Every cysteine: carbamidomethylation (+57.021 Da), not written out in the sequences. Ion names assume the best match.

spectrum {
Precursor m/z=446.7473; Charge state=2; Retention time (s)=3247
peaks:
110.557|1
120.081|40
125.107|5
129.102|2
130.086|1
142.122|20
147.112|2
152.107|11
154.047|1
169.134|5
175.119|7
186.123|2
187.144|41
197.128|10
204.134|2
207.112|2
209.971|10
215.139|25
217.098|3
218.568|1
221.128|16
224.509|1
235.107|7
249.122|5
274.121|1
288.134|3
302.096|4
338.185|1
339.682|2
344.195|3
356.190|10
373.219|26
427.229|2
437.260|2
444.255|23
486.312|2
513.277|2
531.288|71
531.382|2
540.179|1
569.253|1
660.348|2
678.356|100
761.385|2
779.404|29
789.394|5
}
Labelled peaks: 175.12 y1, 373.22 y3, 444.26 y4, 531.29 y5, 678.36 y6, 339.68 y6^2+, 779.40 y7, 215.14 b2, 356.19 y3-NH3, 427.23 y4-NH3, 513.28 y5-H2O, 660.35 y6-H2O, 197.13 b2-H2O, 344.20 b3-H2O, 187.14 a2, 207.11 internal-FS-CO, 217.10 internal-FS-H2O, 221.13 internal-TF-CO, 235.11 internal-FS, 249.12 internal-TF, 120.08 immonium F
Best match: LTFSAPTR (0.99)
Modifications: none | Formula: C40H65N11O12 | Calculated monoisotopic mass: 891.4814 Da | Precursor error: -1.5 ppm | Intensity explained: 83% | Bond coverage: 6 of 7 | Measured neutral mass: 891.480 Da | Order taken from the database: P6-T7

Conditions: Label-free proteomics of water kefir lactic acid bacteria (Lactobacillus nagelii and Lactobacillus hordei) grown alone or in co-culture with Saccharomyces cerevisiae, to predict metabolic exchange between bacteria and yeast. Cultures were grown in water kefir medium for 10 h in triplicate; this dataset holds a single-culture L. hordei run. Cultures TCA-precipitated, acetone washed, urea lysis with glass-bead disruption, DTT reduction, chloroacetamide alkylation, trypsin digestion, C18 desalting; nanoLC C18 120 min gradient on Q Exactive HF, data-dependent HCD, label-free. Conditions of this sample: organism: Liquorilactobacillus hordei; strain: TMW 1.1822; material: whole culture cells; treatment: none (single culture); time: 10 hour; medium: water kefir medium. Proteolytic enzyme: trypsin. Fragmentation: HCD; instrument: Q Exactive HF.